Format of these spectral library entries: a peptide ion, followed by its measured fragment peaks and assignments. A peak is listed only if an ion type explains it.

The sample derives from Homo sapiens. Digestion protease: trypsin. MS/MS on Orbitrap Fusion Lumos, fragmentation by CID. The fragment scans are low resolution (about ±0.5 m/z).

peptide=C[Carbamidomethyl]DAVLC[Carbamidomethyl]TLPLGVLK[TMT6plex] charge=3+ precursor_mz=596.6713
376.26 <87%> "y1"
377.25 <25%> "y1 13C"
428.58 <71%> "y6^2"
458.16 <7%> "b8-H2O^2"
467.45 <11%> "b8^2"
489.33 <74%> "y2"
490.35 <21%> "y2 13C"
516.13 <13%> "b9^2"
559.25 <12%> "b5"
572.70 <16%> "b10^2"
588.35 <23%> "y3"
615.66 <9%> "y9^2"
645.43 <14%> "y4"
650.65 <100%> "b12^2"
719.28 <7%> "b6"
820.28 <9%> "b7"
821.38 <6%> "b7 13C"
855.61 <12%> "y6"
915.41 <6%> "b8-H2O"
933.40 <18%> "b8"
ID confidence: 99%

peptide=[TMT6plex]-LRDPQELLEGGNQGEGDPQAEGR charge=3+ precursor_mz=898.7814
307.75 <5%> "b3^2"
484.84 <9%> "b6^2"
541.50 <10%> "b7^2"
614.38 <27%> "b3"
615.37 <8%> "b3 13C"
639.28 <3%> "y6-H2O"
657.34 <100%> "y6"
658.34 <39%> "y6 13C"
662.66 <27%> "b9^2"
776.78 <20%> "b12^2"
829.39 <11%> "y8"
830.34 <5%> "y8 13C"
840.87 <26%> "b13^2"
933.45 <5%> "b15^2"
968.50 <4%> "b6"
1015.41 <13%> "y10"
1016.38 <9%> "y10 13C"
1019.43 <34%> "b17^2"
1041.42 <20%> "y20^2"
1081.61 <3%> "b7"
1126.43 <3%> "y11-NH3"
1194.70 <5%> "b8"
1195.62 <4%> "b8 13C"
1232.53 <20%> "b21^2"
1323.67 <6%> "b9"
1324.62 <6%> "b9 13C"
1371.58 <10%> "y14"
1372.55 <9%> "y14 13C"
1500.58 <4%> "y15"
1501.62 <5%> "y15 13C"
ID confidence: 99%

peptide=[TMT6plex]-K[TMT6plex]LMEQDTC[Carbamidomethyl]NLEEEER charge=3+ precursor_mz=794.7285
562.19 <20%> "y4"
602.39 <100%> "b6^2"
652.90 <16%> "b7^2"
846.47 <47%> "b10^2"
910.92 <56%> "b11^2"
960.51 <38%> "b4"
1039.94 <52%> "b13^2"
1078.34 <21%> "y8"
1179.40 <39%> "y9"
ID confidence: 99%

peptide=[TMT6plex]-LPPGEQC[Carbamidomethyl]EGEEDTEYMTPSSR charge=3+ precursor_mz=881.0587
315.30 <3%> "a1"
343.21 <35%> "b1"
446.19 <64%> "y4"
447.15 <4%> "y4 13C"
547.28 <53%> "y5"
548.23 <4%> "y5 13C"
660.21 <5%> "y6-H2O"
678.33 <15%> "y6"
723.45 <4%> "b5"
823.37 <6%> "y7-H2O"
827.51 <3%> "b13-H2O^2"
836.44 <13%> "b13^2"
841.36 <30%> "y7"
842.26 <3%> "y7 13C"
851.48 <7%> "b6"
891.97 <12%> "b14-H2O^2"
900.96 <8%> "b14^2"
970.44 <4%> "y8"
973.48 <5%> "b15-H2O^2"
982.45 <65%> "b15^2"
1011.42 <2%> "b7"
1038.96 <4%> "b16-H2O^2"
1048.00 <55%> "b16^2"
1071.50 <3%> "y9"
1089.51 <12%> "b17-H2O^2"
1098.46 <100%> "b17^2"
1137.94 <4%> "b18-H2O^2"
1140.59 <10%> "b8"
1149.99 <4%> "y20^2"
1186.48 <3%> "y10"
1315.46 <3%> "y11"
1326.57 <4%> "b10"
1455.65 <5%> "b11"
1570.65 <4%> "b12"
1800.73 <5%> "b14"
ID confidence: 99%